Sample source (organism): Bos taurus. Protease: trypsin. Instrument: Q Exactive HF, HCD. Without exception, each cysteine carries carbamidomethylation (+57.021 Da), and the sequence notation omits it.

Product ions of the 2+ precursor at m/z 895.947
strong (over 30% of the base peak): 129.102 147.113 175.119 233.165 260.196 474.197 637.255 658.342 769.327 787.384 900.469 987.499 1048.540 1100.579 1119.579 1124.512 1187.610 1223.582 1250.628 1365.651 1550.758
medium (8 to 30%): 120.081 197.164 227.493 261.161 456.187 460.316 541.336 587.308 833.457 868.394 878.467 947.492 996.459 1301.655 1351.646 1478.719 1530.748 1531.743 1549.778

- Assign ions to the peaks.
  175.119 (y1 +R) | 587.308 (y4 +FQH) | 658.342 (y5 +A) | 787.384 (y6 +E) | 900.469 (y7 +I) | 987.499 (y8 +S) | 1100.579 (y9 +L) | 1187.610 (y10 +S) | 1301.655 (y11 +N) | 1530.748 (y13 +ND) | 261.161 (b2 +IF) | 1351.646 (b12) | 233.165 (a2) | 120.081 (imm(F)) | 1531.743 (y13 13C)

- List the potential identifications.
  IFNDNSLSIEAFQHR [99%]
Looks chimeric with: KLALDMATNAACASLLK (2+, m/z 895.98): 147.113 (y1) | 260.196 (y2) | 460.316 (y4) | 541.336 (b5) | 833.457 (y8) | 947.492 (y9) | 1048.540 (y10) | 1119.579 (y11) | 1250.628 (y12) | 1365.651 (y13) | 1549.778 (y15)